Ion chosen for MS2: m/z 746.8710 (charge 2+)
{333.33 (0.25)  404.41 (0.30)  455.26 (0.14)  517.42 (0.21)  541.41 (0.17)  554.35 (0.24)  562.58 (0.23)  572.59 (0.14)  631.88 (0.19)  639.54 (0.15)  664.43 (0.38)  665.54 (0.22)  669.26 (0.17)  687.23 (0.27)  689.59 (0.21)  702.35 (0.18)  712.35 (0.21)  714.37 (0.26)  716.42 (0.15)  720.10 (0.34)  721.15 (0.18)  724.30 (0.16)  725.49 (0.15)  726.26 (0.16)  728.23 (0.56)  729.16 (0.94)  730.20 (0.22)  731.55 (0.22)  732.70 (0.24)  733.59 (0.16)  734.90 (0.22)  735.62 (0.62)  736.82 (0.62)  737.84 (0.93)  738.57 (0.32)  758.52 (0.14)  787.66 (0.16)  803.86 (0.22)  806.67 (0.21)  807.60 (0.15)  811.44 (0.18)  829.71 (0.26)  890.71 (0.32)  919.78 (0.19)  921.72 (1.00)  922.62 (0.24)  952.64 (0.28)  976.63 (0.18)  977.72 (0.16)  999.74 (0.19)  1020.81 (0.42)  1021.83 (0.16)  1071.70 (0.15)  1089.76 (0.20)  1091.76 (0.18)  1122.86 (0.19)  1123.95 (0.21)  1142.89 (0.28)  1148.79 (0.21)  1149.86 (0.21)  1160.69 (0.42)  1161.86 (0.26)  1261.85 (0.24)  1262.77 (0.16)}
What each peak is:
- 333.33: y3
- 404.41: y4
- 517.42: y5
- 554.35: b5-H2O
- 572.59: b5
- 664.43: y6
- 735.62: y7
- 737.84: p-H2O++
- 758.52: b7
- 806.67: y8
- 829.71: b8
- 921.72: y9
- 922.62: y9 isotope
- 976.63: b9
- 1020.81: y10
- 1021.83: y10 isotope
- 1071.70: b10-H2O
- 1089.76: b10
- 1160.69: b11
- 1161.86: b11 isotope
- 1261.85: b12
Best match: ETLEVDAAM(ox)IATGR
Match confidence: secure
Next best: -
Elemental formula: C61H105N17O24S
Calculated mass: 1491.7239 Da
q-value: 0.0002
Measured neutral mass: 1491.727 Da

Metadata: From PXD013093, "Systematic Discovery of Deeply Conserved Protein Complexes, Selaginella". Sample: Selaginella moellendorffii. Conditions of this sample: run type: fraction series; material: green tissue; extract: native protein extract, size exclusion chromatography; fraction: SEC fraction 03. The protease here was trypsin. The peptides were measured on Orbitrap Fusion Lumos. Low-resolution MS/MS; allow 0.5 m/z on fragment masses.